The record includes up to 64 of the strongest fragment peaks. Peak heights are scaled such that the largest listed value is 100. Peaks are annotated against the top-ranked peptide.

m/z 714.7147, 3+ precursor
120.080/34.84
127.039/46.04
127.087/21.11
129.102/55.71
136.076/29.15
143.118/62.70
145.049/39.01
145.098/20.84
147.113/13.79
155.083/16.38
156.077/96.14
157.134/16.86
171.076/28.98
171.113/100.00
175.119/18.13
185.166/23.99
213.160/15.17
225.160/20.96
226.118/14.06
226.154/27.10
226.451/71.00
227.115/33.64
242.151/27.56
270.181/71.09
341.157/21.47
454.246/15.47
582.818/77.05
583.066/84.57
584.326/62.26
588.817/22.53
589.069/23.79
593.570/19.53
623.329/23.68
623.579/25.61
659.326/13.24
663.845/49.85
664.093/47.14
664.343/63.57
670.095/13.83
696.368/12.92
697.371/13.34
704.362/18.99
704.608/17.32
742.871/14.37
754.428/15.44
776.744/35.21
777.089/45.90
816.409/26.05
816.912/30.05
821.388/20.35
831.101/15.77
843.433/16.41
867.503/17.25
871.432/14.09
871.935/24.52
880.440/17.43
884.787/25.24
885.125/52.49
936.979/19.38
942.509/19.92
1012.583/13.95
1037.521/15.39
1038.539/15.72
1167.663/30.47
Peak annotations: y1 at 156.077, y2 at 227.115, y3 at 341.157, y4 at 454.246, y7 at 843.433, y8 at 942.509, y10 at 1167.663, y10 2+ at 584.326, y13 2+ at 742.871, y14 2+ at 816.409, y15 2+ at 880.440, y16 2+ at 936.979, b2 at 171.113, b3 at 270.181, y6-NH3 at 697.371, y15-H2O 2+ at 871.432, y15-NH3 2+ at 871.935, a2 at 143.118, Imm-F at 120.080, y14 2+ isotope at 816.912
Likeliest peptide: VAVIQFSDDPKVEFLLNAH [secure, 98%]
Formula: C99H152N24O29
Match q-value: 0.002
Taxon: Homo sapiens
Termini: one end was not made by the enzyme
Order taken from the database: V1-A2, S7-D9, P10-K11, E13-L15

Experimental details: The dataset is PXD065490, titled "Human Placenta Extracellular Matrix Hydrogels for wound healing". The sample was obtained from Homo sapiens. Cleaved with trypsin. The instrument in this experiment was Orbitrap Exploris 480.